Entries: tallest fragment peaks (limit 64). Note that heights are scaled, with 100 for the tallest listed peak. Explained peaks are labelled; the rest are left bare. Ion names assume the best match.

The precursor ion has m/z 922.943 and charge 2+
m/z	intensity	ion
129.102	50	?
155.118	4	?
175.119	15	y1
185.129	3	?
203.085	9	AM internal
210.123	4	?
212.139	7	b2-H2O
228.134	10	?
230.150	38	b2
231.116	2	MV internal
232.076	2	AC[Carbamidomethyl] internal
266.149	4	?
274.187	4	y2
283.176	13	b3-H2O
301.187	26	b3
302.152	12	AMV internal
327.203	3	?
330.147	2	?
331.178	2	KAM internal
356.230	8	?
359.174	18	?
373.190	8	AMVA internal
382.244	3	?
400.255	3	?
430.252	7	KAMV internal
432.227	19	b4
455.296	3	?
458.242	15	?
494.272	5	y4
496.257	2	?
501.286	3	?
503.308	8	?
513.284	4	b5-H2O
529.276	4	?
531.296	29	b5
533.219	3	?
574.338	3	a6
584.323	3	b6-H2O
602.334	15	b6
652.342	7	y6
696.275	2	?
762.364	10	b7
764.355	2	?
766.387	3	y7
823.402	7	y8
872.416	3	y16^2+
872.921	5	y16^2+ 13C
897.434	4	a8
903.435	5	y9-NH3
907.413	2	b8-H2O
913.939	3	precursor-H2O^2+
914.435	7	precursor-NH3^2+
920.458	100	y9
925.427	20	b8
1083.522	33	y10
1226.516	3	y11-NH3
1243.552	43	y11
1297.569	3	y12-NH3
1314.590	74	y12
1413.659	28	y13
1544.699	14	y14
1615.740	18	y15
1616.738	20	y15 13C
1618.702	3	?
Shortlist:
- TKAMVAC[Carbamidomethyl]YPGNGTGYVR	0.99
Modifications: carbamidomethylation on C7; Chemical formula: C79H125N23O24S2; Calculated mass: 1843.8709 Da; Explained intensity: 80%; Protein's organism: Homo sapiens

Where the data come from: Species of origin: Homo sapiens. Sample details: strain: HEK293T; medium: DMEM with 10% fetal calf serum and 2 mM glutamine; method: Q Exactive, HCD, label-free. The protease here was trypsin. How were the ions fragmented? By HCD.